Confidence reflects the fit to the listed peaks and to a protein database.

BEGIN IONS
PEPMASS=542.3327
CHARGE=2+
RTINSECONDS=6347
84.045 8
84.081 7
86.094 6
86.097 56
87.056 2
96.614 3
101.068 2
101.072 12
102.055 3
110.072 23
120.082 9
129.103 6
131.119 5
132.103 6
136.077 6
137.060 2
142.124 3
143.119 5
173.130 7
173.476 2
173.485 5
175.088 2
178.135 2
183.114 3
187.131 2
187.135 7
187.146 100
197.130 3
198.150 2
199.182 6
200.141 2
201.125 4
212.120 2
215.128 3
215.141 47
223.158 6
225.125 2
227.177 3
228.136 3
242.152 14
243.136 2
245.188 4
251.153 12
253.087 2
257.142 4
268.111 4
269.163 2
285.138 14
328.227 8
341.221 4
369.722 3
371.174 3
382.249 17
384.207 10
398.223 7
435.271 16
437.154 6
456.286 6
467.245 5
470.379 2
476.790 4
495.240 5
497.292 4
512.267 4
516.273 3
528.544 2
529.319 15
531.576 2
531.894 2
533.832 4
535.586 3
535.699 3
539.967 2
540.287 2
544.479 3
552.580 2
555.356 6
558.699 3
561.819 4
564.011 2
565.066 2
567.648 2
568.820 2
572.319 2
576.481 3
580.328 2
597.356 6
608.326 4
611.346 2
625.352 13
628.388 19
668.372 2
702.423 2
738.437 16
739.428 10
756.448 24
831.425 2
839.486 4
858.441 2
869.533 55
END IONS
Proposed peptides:
* TLLQVFHLL - very high, 99%
Precursor error: +1.9 ppm
Bonds covered: 7 of 8
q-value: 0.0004
Source protein: tRNA (32-2'-O)-methyltransferase regulator THADA (THADA, Q6YHU6)
Protein positions: 1406-1414
Species: Homo sapiens
Assignments: {"Q-NH3 immonium": 84.045, "L/I immonium": 86.097, "Q immonium": 101.072, "H immonium": 110.072, "F immonium": 120.082, "y1+": 132.103, "a2+": 187.146, "b2-H2O+": 197.130, "internal-QV-CO": 200.141, "b2+": 215.141, "internal-HL-CO": 223.158, "y2-H2O+": 227.177, "internal-QV": 228.136, "internal-LQ": 242.152, "y2+": 245.188, "internal-HL": 251.153, "internal-FH-CO": 257.142, "internal-FH": 285.138, "b3+": 328.227, "internal-LQV": 341.221, "y3+": 382.249, "internal-VFH": 384.207, "internal-FHL": 398.223, "y7++": 435.271, "b4+": 456.286, "b8++": 476.790, "internal-VFHL": 497.292, "internal-QVFH": 512.267, "y4+": 529.319, "b5+": 555.356, "y5+": 628.388, "b6+": 702.423, "y6-NH3+": 739.428, "y6+": 756.448, "b7+": 839.486, "y7+": 869.533}

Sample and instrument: Taxonomy: Homo sapiens. Experimental condition: run type: fraction series; strain: SK-N-MC expressing HLA-A*02:01; material: cells; health: Ewing sarcoma; treatment: interferon gamma; dose: 100 IU/mL; time: 24 h; extract: HLA class I peptides (bb7.2 immunoprecipitation); fraction: 8. Enzyme: none (no digestion step). MS/MS on Orbitrap Fusion, fragmentation by HCD.